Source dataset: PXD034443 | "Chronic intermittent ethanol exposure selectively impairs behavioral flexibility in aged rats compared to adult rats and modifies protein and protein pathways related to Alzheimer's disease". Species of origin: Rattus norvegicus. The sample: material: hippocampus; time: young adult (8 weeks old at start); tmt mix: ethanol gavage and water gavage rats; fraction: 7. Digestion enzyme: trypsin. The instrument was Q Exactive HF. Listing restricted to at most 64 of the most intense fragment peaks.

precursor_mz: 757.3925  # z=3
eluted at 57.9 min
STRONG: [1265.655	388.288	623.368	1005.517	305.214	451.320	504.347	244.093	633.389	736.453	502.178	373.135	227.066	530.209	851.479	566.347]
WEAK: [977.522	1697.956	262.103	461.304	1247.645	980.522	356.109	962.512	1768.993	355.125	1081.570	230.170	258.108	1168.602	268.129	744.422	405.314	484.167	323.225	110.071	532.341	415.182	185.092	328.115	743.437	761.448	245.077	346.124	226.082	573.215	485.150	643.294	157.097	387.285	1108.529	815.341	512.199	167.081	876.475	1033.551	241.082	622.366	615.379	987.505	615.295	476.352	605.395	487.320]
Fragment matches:
mz,ion
451.32,y1+ +K(+304.21)
566.35,y2+ +D
623.37,y3+ +G
736.45,y4+ +L
851.48,y5+ +D
980.52,y6+ +E
1081.57,y7+ +T
1168.60,y8+ +S
1265.66,y9+ +P
1697.96,y10+ +K(+304.21)
1768.99,y11+ +A
245.08,b2+ +(+42.01)-SD
373.14,b3+ +Q
502.18,b4+ +E
573.22,b5+ +A
1005.52,b6+ +K(+304.21)
962.51,y6-H2O+
1247.65,y9-H2O+
227.07,b2-H2O+
355.13,b3-H2O+
356.11,b3-NH3+
484.17,b4-H2O+
485.15,b4-NH3+
987.51,b6-H2O+
977.52,a6+
157.10,internal PS-CO
167.08,internal PS-H2O
185.09,internal PS
244.09,internal DQ
258.11,internal QE
328.12,internal TED-H2O
346.12,internal TED
415.18,internal PSTE
476.35,internal AK(+304.21)-CO
504.35,internal AK(+304.21)
530.21,internal PSTED
615.38,internal EAK(+304.21)-H2O
633.39,internal EAK(+304.21)
643.29,internal PSTEDL
761.45,internal QEAK(+304.21)
305.21,whole tag
Putative IDs:
  (+42.01)-SDQEAK(+304.21)PSTEDLGDK(+304.21) (0.99)
PTMs: acetylation on the N-terminus, a TMTpro tag on K6 and a TMTpro tag on K15
Chemical formula: C83[13C]14H158N20[15N]4O37
Mass error: -0.6 ppm
Intensity explained: 79%
Bonds covered: 13 of 14
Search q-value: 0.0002
Precursor neutral mass: 2269.156 Da
Stretches of unproven order: S1-D2